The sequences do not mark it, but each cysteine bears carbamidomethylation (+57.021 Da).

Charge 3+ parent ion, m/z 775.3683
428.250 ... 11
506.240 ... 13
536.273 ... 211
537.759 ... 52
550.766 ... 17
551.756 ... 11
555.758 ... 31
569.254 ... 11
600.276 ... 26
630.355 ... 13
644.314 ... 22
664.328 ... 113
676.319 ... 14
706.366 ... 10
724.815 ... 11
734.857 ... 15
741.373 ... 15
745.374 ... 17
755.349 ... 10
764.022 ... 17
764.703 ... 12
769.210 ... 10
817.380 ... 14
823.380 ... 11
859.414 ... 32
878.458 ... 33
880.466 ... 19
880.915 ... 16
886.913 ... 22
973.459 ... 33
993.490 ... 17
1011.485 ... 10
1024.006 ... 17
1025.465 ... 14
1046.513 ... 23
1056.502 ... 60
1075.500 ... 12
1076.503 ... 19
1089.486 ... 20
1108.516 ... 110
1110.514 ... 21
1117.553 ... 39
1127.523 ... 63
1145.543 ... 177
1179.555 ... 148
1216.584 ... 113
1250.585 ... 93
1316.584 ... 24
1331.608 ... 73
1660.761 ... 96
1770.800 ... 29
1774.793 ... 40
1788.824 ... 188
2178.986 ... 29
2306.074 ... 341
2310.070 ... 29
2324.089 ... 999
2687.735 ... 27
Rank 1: KLGEMWNNTAADDK(hib)QPYEK - 0.90
Modifications: hydroxyisobutyrylation on K14
Theoretical neutral mass: 2323.0791 Da
Error: +1.7 ppm
Share of listed intensity explained: 76%
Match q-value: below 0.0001
Source protein: High mobility group protein B1 (Hmgb1, P63158)
Precursor neutral mass: 2323.083 Da
Residues whose order the peaks leave open: K1-E4, M5-W6, P16-E18
Labelled peaks:
- 428.250: b4
- 536.273: y4
- 537.759: b9(2+)
- 600.276: b11-17(2+)
- 664.328: y5
- 676.319: y11(2+)
- 745.374: b6
- 859.414: b7
- 878.458: y6
- 973.459: b8
- 993.490: y7
- 1056.502: b9-18
- 1089.486: b18(2+)
- 1108.516: y8
- 1117.553: a10
- 1127.523: b10-18
- 1145.543: b10
- 1179.555: y9
- 1216.584: b11
- 1250.585: y10
- 1331.608: b12
- 1660.761: b14
- 1770.800: b15-18
- 1788.824: b15
- 2178.986: y18-17
- 2324.089: p

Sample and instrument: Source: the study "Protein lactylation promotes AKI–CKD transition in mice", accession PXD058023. The sample analysed here came from Mus musculus. Enzyme: trypsin. These spectra were measured on timsTOF Pro. Fragments with a clear isotope pattern were recalculated as singly charged ions.